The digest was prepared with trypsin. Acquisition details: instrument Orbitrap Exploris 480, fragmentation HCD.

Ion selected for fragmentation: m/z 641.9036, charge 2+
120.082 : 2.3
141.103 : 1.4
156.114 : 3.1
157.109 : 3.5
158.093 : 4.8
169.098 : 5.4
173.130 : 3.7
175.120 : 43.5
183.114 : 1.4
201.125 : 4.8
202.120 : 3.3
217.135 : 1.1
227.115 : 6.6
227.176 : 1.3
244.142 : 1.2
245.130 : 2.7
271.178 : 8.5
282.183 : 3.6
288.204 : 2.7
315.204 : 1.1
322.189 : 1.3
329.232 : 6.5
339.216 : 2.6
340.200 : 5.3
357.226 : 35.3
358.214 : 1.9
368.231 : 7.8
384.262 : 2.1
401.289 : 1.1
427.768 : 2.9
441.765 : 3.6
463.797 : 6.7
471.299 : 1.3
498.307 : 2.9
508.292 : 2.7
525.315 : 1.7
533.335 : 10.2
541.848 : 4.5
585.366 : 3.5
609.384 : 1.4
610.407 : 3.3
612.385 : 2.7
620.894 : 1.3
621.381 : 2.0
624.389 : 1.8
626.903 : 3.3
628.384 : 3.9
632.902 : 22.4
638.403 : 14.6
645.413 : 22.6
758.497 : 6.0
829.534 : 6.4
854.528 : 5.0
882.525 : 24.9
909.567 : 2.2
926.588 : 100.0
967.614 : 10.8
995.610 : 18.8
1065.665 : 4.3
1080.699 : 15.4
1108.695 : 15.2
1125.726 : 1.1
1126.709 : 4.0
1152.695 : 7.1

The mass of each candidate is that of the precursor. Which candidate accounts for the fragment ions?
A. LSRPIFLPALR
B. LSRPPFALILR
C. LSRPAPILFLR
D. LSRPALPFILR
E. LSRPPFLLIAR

Candidate D.

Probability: 0.99
Ions assigned: 120.082 = immonium F | 141.103 = int(PA-CO) | 157.109 = y(1)-H2O | 158.093 = y(1)-NH3 | 169.098 = int(PA) | 173.130 = a(2) | 175.120 = y(1) | 183.114 = b(2)-H2O | 201.125 = b(2) | 217.135 = int(PF-CO) | 227.176 = int(IL) | 244.142 = int(SR) | 245.130 = int(PF) | 271.178 = y(2)-NH3 | 282.183 = int(PAL) | 288.204 = y(2) | 329.232 = a(3) | 339.216 = b(3)-H2O | 340.200 = b(3)-NH3 | 357.226 = b(3) | 358.214 = int(LPF) | 368.231 = b(7)++ | 384.262 = y(3)-NH3 | 401.289 = y(3) | 441.765 = b(8)++ | 463.797 = y(8)++ | 471.299 = int(LPFI) | 498.307 = b(9)++ | 508.292 = b(5)-NH3 | 525.315 = b(5) | 533.335 = y(9)-NH3++ | 541.848 = y(9)++ | 585.366 = y(10)++ | 610.407 = a(6) | 621.381 = b(6)-NH3 | 628.384 = y(5)-NH3 | 632.902 = prec-H2O++ | 638.403 = b(6) | 645.413 = y(5) | 758.497 = y(6) | 829.534 = y(7) | 854.528 = a(8) | 882.525 = b(8) | 909.567 = y(8)-NH3 | 926.588 = y(8) | 967.614 = a(9) | 995.610 = b(9) | 1065.665 = y(9)-NH3 | 1080.699 = a(10) | 1108.695 = b(10) | 1152.695 = y(10)-NH3